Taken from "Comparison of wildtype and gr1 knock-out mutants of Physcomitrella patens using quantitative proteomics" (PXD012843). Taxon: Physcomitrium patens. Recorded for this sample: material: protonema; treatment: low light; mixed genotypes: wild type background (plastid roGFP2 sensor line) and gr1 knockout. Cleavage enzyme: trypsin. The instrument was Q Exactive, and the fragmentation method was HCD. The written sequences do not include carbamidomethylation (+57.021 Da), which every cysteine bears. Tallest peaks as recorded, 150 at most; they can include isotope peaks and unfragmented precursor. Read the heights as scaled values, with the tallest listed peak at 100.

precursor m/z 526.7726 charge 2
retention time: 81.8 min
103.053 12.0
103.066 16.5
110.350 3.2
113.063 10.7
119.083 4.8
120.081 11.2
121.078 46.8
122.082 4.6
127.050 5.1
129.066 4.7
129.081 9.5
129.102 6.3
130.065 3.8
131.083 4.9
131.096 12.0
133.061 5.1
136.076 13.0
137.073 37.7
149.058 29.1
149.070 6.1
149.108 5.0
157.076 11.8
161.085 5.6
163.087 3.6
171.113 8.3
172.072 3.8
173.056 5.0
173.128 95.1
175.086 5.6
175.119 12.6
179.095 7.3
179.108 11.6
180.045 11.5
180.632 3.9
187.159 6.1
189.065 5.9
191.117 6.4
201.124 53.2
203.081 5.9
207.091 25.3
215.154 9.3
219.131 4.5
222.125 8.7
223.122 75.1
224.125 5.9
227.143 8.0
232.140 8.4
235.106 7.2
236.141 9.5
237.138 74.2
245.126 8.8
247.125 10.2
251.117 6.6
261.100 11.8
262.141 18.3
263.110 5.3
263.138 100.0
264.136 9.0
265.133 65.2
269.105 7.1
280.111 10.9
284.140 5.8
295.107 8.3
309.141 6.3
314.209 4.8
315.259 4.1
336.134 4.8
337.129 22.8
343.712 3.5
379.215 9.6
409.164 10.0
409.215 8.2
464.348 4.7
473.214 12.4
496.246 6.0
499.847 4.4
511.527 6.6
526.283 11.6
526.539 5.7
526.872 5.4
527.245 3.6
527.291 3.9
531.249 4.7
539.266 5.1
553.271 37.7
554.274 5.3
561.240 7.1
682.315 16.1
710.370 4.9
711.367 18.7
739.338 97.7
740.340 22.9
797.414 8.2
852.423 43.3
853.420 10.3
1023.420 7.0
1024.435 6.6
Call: SLIGEGSYAR
Probability: 99%
Modifications: none | Elemental formula: C45H73N13O16 | Error: +0.8 ppm | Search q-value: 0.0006 | Protein match: Protein kinase domain-containing protein (LOC112284954, A9SKC1) | Position in protein: 77-86 | Protein's organism: Physcomitrium patens | Neutral mass: 1051.531 Da | Order not fixed by the main ion series: S1-L2, Y8-A9
Peak annotations: 175.119 y1 | 409.215 y3 | 496.246 y4 | 553.271 y5 | 682.315 y6 | 739.338 y7 | 852.423 y8 | 201.124 b2 | 314.209 b3 | 173.128 a2 | 136.076 imm Y | 554.274 y5 13C | 740.340 y7 13C | 853.420 y8 13C